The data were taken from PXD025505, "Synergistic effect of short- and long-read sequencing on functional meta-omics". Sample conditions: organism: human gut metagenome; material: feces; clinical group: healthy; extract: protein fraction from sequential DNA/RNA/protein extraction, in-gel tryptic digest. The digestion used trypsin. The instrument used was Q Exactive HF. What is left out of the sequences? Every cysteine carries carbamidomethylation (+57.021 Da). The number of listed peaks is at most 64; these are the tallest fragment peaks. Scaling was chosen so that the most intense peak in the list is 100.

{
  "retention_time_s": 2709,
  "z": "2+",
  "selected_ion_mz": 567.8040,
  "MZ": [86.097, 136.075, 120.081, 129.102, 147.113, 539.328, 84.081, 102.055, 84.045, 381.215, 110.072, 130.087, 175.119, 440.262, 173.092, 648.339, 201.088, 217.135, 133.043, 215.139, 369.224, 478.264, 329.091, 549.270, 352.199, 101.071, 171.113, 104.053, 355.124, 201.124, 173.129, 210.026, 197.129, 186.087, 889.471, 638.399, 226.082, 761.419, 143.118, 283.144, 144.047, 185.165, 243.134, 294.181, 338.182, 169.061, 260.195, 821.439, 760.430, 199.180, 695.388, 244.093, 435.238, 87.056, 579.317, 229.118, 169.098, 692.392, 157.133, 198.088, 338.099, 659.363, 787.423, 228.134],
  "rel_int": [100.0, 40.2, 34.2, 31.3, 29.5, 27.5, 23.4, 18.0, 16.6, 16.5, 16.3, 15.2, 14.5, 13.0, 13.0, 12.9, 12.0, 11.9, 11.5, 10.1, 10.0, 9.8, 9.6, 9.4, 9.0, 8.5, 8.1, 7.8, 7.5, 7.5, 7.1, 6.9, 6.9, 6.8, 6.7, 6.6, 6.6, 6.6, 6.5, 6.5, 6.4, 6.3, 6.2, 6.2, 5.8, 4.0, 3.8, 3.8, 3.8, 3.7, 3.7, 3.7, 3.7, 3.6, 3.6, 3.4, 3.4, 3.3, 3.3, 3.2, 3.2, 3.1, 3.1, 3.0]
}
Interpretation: AEIEITPAYK
Certainty: confident
Modifications: none
Elemental formula: C52H83N11O17
Precursor error: -3.0 ppm
Cleavages seen: 7 of 9
Annotation: 84.05 -> immonium E-H2O; 84.08 -> immonium K-NH3; 86.10 -> immonium L/I; 102.06 -> immonium E; 129.10 -> y1-H2O; 130.09 -> y1-NH3; 136.08 -> immonium Y; 147.11 -> y1; 173.09 -> a2; 201.09 -> b2; 381.22 -> y3; 478.26 -> y4; 579.32 -> y5; 692.39 -> y6; 821.44 -> y7